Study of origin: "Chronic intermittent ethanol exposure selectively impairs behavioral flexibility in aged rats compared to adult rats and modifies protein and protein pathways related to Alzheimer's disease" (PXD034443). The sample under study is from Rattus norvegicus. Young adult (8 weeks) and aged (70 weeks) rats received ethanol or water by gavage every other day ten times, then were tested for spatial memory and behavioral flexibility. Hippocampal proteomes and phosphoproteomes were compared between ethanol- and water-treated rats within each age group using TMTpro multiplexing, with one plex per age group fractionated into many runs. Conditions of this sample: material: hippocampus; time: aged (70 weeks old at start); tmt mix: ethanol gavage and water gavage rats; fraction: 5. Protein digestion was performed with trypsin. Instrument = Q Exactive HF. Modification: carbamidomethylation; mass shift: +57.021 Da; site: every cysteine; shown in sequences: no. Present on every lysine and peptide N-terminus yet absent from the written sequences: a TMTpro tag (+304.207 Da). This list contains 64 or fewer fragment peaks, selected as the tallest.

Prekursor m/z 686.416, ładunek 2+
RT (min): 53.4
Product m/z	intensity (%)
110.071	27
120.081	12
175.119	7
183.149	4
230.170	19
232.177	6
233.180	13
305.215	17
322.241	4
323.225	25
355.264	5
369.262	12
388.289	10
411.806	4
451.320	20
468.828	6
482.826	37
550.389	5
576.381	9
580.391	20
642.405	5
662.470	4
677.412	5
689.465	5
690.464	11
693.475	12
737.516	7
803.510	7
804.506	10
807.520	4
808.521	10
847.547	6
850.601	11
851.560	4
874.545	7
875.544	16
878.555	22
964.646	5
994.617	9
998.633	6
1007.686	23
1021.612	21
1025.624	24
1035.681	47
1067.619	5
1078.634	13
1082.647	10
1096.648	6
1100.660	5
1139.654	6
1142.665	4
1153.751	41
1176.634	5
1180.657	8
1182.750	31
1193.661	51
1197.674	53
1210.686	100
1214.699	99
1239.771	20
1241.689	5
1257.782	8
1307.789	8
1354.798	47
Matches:
1. KLNAFGN | 60%
2. something else | 40%
Neutral mass: 1370.817 Da
Annotated peaks: b4 1035.681, b5 1182.750, a4 1007.686, b6 1239.771, intact tag 305.215, imm. F 120.081, b2 850.601, b1 737.516, precursor-H2O++ 677.412, b3 964.646